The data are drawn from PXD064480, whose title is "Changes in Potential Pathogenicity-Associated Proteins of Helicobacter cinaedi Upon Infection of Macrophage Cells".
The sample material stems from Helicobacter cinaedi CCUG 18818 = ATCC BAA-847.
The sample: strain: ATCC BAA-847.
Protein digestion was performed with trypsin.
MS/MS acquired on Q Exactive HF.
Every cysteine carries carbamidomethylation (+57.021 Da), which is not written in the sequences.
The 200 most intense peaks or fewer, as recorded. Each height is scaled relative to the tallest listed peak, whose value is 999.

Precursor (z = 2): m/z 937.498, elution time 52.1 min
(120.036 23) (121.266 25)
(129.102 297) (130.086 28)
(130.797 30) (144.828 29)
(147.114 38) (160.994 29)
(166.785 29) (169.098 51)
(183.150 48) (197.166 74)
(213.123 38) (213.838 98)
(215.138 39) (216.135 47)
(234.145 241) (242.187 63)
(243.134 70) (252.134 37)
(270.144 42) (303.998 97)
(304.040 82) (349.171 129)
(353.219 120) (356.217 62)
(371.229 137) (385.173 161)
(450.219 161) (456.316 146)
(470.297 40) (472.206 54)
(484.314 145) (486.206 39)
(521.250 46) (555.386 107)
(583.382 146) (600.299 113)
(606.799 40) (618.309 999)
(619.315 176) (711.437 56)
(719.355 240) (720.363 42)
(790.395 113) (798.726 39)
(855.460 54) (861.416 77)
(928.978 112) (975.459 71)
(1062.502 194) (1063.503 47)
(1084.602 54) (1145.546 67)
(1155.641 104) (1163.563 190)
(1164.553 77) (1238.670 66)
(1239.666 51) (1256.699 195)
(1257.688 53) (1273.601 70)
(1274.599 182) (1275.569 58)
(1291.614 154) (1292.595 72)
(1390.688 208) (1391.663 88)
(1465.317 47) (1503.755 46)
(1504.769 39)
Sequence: KLEIVQTSNAATPATDSK (almost certain, 99%)
Molecular formula: C79H136N22O30 | Monoisotopic mass: 1872.9793 Da | Matched intensity: 83% | Backbone bonds with an ion: 16 of 17 | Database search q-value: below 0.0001 | Taxon: Helicobacter cinaedi
Peak assignments: y6 = 618.31, y1-H2O = 129.10, y2 = 234.15, y7 = 719.36, y14 = 1390.69, b12 = 1256.70, y11 = 1062.50, y12 = 1163.56, y13-NH3 = 1274.60, y6 iso1 = 619.32, y4 = 450.22, PATD internal = 385.17, y13 = 1291.61, a4 = 456.32, b5 = 583.38, b4 = 484.31, b3 = 371.23, y3 = 349.17, b3-H2O = 353.22, y8 = 790.40, y6-H2O = 600.30, precursor-NH3^2 = 928.98, a5 = 555.39, b11 = 1155.64, y9 = 861.42, y10 = 975.46, y13-H2O = 1273.60, LE internal = 243.13, y12-H2O = 1145.55, b12-H2O = 1238.67, b2 = 242.19, LEI internal = 356.22, b6 = 711.44, b10 = 1084.60, PATDS internal = 472.21, b12-H2O iso1 = 1239.67, PA internal = 169.10, y2-H2O = 216.14, y11 iso1 = 1063.50, y5 = 521.25, y15 = 1503.76, y7 iso1 = 720.36, ATP internal = 270.14, y15 iso1 = 1504.77, LE-CO internal = 215.14, y1 = 147.11, ATP-H2O internal = 252.13, y1-NH3 = 130.09